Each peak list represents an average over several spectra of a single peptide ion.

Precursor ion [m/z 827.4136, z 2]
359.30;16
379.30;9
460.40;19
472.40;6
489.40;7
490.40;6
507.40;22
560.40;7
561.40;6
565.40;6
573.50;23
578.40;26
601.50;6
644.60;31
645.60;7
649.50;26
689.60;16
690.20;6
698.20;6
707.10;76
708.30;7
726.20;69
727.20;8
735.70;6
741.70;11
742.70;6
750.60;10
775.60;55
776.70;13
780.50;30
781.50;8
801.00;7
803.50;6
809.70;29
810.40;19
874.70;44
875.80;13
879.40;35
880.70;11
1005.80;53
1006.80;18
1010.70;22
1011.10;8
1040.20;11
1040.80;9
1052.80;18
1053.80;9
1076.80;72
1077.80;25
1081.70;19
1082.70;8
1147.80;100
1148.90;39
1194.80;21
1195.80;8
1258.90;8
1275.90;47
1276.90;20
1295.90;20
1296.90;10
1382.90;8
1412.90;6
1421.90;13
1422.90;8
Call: GPSHQAAMVMALTSPR [0.99]
Modifications: none
Monoisotopic mass: 1652.8127 Da
Share of listed intensity explained: 75%
Residues whose order the peaks leave open: G1-P2, P15-R16
Annotation: y11 at 1147.80 | y13^2 at 707.10 | y10 at 1076.80 | y7 at 775.60 | y9 at 1005.80 | y12 at 1275.90 | y8 at 874.70 | y11+i at 1148.90 | y6 at 644.60 | b8 at 780.50 | b7 at 649.50 | b6 at 578.40 | y10+i at 1077.80 | y5 at 573.50 | b10 at 1010.70 | b5 at 507.40 | b12 at 1194.80 | y12+i at 1276.90 | b13 at 1295.90 | b11 at 1081.70 | y4 at 460.40 | y9+i at 1006.80 | y3 at 359.30 | y7+i at 776.70 | y8+i at 875.80 | y14-H2O^2 at 741.70 | y14^2 at 750.60 | b13+i at 1296.90 | b4 at 379.30 | b12+i at 1195.80 | b14 at 1382.90 | b8+i at 781.50 | y12-NH3 at 1258.90 | b11+i at 1082.70 | b6-H2O at 560.40 | b5-H2O at 489.40 | y6+i at 645.60 | y13 at 1412.90 | y13-H2O^2 at 698.20

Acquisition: The sample analysed here came from Gallus gallus. Fragmentation mode: CID. The fragment scans are low resolution (about ±0.5 m/z).